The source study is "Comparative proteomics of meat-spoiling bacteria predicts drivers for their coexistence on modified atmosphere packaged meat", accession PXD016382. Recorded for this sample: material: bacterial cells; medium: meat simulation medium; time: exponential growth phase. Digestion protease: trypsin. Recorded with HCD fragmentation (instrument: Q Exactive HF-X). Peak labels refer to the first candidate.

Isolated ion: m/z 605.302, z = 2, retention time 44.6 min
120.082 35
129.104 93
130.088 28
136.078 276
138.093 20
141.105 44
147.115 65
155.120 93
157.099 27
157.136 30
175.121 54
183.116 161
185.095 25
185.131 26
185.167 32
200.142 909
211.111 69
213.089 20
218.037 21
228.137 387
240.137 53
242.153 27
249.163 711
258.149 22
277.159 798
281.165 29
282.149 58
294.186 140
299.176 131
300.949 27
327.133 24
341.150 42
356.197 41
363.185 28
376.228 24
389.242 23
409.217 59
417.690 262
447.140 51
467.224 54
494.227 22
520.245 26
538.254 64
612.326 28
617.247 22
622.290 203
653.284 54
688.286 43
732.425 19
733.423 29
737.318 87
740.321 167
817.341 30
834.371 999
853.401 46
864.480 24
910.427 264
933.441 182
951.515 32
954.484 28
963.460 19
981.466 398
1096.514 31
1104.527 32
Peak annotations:
136.078: imm(Y)
175.121: y1
185.095: internal-PD-CO
213.089: internal-PD
249.163: a2
277.159: b2
341.150: internal-PDQ
363.185: y3
376.228: b3
417.690: y7^2
467.224: y8^2
494.227: y4
622.290: y5
737.318: y6
817.341: y7-NH3
834.371: y7
933.441: y8
1096.514: y9
Sequence: LYVPDQMGMR
Posterior probability: 0.98
Alternatives: none in contention
Formula: C52H84N14O15S2 | Backbone bonds with an ion: 8 of 9 | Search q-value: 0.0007 | Measured neutral mass: 1208.589 Da | Order not fixed by the main ion series: G8-M9
Likely also present: NLAGLSDEDFK (2+), giving y1 147.115, b2 228.137, y2 294.186, b3 299.176, b4 356.197, y3 409.217, y4 538.254, y5 653.284, y6 740.321, y7 853.401, y8 910.427, y9 981.466